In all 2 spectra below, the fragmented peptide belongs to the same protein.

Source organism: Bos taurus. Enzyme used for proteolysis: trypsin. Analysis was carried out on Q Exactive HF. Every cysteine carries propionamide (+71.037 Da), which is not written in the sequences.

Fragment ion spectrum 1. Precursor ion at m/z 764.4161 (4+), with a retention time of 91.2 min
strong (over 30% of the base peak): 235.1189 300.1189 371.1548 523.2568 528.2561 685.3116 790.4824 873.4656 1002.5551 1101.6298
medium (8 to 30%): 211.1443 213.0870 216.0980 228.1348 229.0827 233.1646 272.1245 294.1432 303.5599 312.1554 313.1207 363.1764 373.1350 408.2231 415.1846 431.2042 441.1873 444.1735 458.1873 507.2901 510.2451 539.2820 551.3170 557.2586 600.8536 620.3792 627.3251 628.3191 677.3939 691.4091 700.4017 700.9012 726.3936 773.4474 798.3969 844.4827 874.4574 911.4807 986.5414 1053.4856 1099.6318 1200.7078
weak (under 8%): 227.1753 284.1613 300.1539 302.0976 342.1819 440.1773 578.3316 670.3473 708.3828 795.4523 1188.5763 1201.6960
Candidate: LPPNVVAVPDVVQAAADADILIFVVPHQF
Conf.: probable
Peak identities: 790.4824 = b8, 528.2561 = y4, 873.4656 = y7, 235.1189 = internal-PH, 1101.6298 = b11, 1002.5551 = b10, 627.3251 = y5, 431.2042 = y3, 213.0870 = internal-PD, 211.1443 = b2, 986.5414 = y8, 726.3936 = y6, 691.4091 = b7, 363.1764 = internal-PHQ, 539.2820 = internal-PDVVQ, 312.1554 = internal-VPD, 408.2231 = internal-PPNV, 507.2901 = internal-PPNVV, 1200.7078 = b12, 510.2451 = y4-H2O, 228.1348 = internal-VQ, 620.3792 = b6, 294.1432 = y2, 1099.6318 = y9, 373.1350 = internal-ADAD, 415.1846 = internal-DADI, 300.1539 = internal-ADI, 227.1753 = internal-IL, 578.3316 = internal-PPNVVA, 302.0976 = internal-DAD

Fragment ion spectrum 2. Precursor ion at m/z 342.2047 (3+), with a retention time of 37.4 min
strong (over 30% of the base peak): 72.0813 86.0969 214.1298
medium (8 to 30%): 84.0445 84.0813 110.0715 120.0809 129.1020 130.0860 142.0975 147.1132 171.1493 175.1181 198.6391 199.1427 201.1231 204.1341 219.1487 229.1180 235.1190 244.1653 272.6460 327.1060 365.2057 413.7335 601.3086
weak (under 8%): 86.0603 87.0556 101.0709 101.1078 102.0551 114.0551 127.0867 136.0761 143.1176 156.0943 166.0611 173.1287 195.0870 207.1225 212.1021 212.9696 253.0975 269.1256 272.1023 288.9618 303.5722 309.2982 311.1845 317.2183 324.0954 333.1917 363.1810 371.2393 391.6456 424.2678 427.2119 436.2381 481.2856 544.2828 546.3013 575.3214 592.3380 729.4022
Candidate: VVPHQFIGK
Conf.: secure
Peak identities: 86.0969 = immonium L/I, 72.0813 = immonium V, 171.1493 = a2, 84.0813 = immonium K-NH3, 120.0809 = immonium F, 129.1020 = y1-H2O, 110.0715 = immonium H, 365.2057 = y6^2, 235.1190 = internal-PH, 147.1132 = y1, 413.7335 = y7^2, 130.0860 = y1-NH3, 204.1341 = y2, 199.1427 = b2, 272.6460 = b5-NH3^2, 84.0445 = immonium Q-NH3, 592.3380 = y5, 544.2828 = b5-NH3, 101.0709 = immonium Q, 207.1225 = internal-PH-CO, 575.3214 = y5-NH3, 729.4022 = y6, 317.2183 = y3, 101.1078 = immonium K

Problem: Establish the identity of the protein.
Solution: Glycerol-3-phosphate dehydrogenase [NAD(+)], cytoplasmic (GPD1, Q5EA88).

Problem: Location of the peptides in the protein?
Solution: LPPNVVAVPDVVQAAADADILIFVVPHQF (69-97), VVPHQFIGK (92-100).

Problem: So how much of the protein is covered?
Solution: The coverage comes to 32 of 349 residues, or 9%.